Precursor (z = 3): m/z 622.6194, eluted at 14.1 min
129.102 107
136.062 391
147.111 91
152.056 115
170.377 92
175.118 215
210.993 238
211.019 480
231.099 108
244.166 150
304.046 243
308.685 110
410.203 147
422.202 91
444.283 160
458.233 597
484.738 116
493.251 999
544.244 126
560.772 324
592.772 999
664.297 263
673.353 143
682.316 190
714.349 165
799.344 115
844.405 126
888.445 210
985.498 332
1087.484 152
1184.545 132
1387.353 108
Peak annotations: 175.118 (y1) | 410.203 (PPSQ internal) | 458.233 (y4) | 544.244 (y9²⁺) | 560.772 (y10-CH4SO²⁺) | 592.772 (y10²⁺) | 664.297 (b8-H2O) | 682.316 (b8) | 714.349 (y6) | 1087.484 (y9) | 1184.545 (y10)
First choice: TGGGPPSQPPEM(+15.99)QQPADR (high, 90%)
Modifications: oxidation on M12
Molecular formula: C76H120N24O29S
Monoisotopic mass: 1864.8374 Da
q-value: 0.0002
Taxon: Toxoplasma gondii
Neutral mass: 1864.836 Da

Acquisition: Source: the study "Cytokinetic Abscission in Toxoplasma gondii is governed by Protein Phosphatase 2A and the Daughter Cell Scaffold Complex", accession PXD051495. The sample was prepared from Toxoplasma gondii. Digestion protease: trypsin. Mass spectrometer: Q Exactive HF.